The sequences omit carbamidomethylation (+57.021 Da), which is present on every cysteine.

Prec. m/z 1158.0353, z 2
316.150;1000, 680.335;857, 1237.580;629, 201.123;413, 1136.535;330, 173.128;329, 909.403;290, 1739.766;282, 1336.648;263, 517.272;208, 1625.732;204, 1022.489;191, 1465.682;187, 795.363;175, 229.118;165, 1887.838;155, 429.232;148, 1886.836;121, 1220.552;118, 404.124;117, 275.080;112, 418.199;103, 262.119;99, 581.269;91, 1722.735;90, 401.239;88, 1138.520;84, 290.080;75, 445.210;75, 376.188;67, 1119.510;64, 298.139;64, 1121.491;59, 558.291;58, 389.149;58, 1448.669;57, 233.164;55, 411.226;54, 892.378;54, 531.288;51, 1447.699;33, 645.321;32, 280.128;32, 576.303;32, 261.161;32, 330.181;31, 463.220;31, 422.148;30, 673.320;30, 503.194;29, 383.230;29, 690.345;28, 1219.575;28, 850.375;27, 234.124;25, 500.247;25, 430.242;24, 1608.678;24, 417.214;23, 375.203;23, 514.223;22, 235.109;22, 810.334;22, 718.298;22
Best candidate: SLDLFNCEVTNLNDYRENV - 0.99
Elemental formula: C98H151N27O36S | Matched intensity: 90% | Taxon: Homo sapiens | Precursor neutral mass: 2314.056 Da | Stretches of unproven order: S1-L2, R16-V19
Matched peaks: 517.272 = y4 | 680.335 = y5 | 795.363 = y6 | 909.403 = y7 | 1022.489 = y8 | 1136.535 = y9 | 1237.580 = y10 | 1336.648 = y11 | 1465.682 = y12 | 1625.732 = y13 | 1739.766 = y14 | 1886.836 = y15 | 201.123 = b2 | 316.150 = b3 | 429.232 = b4 | 576.303 = b5 | 690.345 = b6 | 850.375 = b7 | 500.247 = y4-NH3 | 892.378 = y7-NH3 | 1119.510 = y9-NH3 | 1219.575 = y10-H2O | 1220.552 = y10-NH3 | 1448.669 = y12-NH3 | 1722.735 = y14-NH3 | 298.139 = b3-H2O | 411.226 = b4-H2O | 558.291 = b5-H2O | 673.320 = b6-NH3 | 173.128 = a2 | 401.239 = a4 | 229.118 = internal-LD | 233.164 = internal-LF-CO | 234.124 = internal-FN-CO | 261.161 = internal-LF | 262.119 = internal-FN | 275.080 = internal-NC | 290.080 = internal-CE | 375.203 = internal-LFN | 376.188 = internal-DLF | 389.149 = internal-CEV | 404.124 = internal-NCE | 422.148 = internal-FNC | 503.194 = internal-NCEV | 1887.838 = y15 13C

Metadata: Species of origin: Homo sapiens. Experimental condition: material: lung tissue; clinical group: lung squamous cell carcinoma tumor; method: label-free LC-MS/MS, Q Exactive, basic reversed-phase fractionation; fraction: bRPLC fraction 07. The technique used to fragment the peptides was HCD.